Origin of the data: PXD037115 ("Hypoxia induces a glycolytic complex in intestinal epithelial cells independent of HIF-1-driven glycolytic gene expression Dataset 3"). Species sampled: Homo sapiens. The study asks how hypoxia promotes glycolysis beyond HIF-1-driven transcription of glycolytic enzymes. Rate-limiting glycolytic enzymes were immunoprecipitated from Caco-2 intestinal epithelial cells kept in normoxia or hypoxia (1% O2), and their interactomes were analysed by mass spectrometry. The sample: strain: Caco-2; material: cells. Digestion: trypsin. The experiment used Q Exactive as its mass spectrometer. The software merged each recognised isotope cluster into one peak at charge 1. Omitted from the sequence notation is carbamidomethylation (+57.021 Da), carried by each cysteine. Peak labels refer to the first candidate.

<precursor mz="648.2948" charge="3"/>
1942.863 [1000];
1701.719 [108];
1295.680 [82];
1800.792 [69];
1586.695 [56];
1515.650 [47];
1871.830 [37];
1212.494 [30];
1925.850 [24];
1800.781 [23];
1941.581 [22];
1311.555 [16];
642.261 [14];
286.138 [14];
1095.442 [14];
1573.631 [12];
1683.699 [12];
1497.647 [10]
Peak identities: 1212.49: y11; 1311.56: y12; 1515.65: y14; 1586.70: y15; 1701.72: y16; 1800.79: y17; 1871.83: y18; 1095.44: b11; 1497.65: y14-H2O; 1683.70: y16-H2O; 1942.86: precursor; 286.14: int AVD
Peptide: AAVDAGFVPNDMQVGQTGK with a calcium ion in place of two protons (+37.947 Da) (unlocalised)
Match probability: 0.40
Lower-ranked matches: other (0.60)
Precursor neutral mass: 1941.863 Da